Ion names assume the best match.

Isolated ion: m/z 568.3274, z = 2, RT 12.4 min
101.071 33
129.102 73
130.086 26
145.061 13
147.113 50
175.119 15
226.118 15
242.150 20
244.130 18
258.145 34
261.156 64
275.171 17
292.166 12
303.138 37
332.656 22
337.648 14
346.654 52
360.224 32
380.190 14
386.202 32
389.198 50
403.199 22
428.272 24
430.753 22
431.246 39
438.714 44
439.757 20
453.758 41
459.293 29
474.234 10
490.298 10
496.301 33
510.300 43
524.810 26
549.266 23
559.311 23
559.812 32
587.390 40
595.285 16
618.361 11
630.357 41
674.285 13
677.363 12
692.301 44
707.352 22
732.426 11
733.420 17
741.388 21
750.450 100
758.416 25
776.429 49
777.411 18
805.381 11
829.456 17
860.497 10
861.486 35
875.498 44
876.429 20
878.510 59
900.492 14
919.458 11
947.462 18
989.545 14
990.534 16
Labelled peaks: {"y1": 147.113, "y2": 261.156, "y3": 360.224, "y4": 459.293, "y5": 587.390, "y6": 750.450, "y7": 878.510, "y7++": 439.757, "y8++": 496.301, "y9++": 524.810, "b2": 145.061, "b3": 258.145, "b4": 386.202, "b5": 549.266, "b6": 677.363, "b7": 776.429, "b8": 875.498, "b9": 989.545, "y1-H2O": 129.102, "y1-NH3": 130.086, "y2-NH3": 244.130, "y6-NH3": 733.420, "y7-NH3": 861.486, "y7-NH3++": 431.246, "b7-H2O": 758.416, "parent-NH3++": 559.812, "internal LQ": 242.150, "internal YK": 292.166, "imm(Q)": 101.071}
Plausible peptides:
  SGLQYKVVNK (confidence 0.99)
Mods: none
Theoretical neutral mass: 1134.6397 Da
Neutral mass: 1134.640 Da
Order not shown by the fragments: none

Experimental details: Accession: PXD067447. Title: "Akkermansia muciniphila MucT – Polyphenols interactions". The sample is from Akkermansia muciniphila ATCC BAA-835. Conditions of this sample: strain: MucT (ATCC BAA-835); material: cells; medium: basal medium; treatment: vehicle control; time: 21 h. Protease: trypsin. Instrument = Orbitrap Exploris 480; fragmentation = HCD.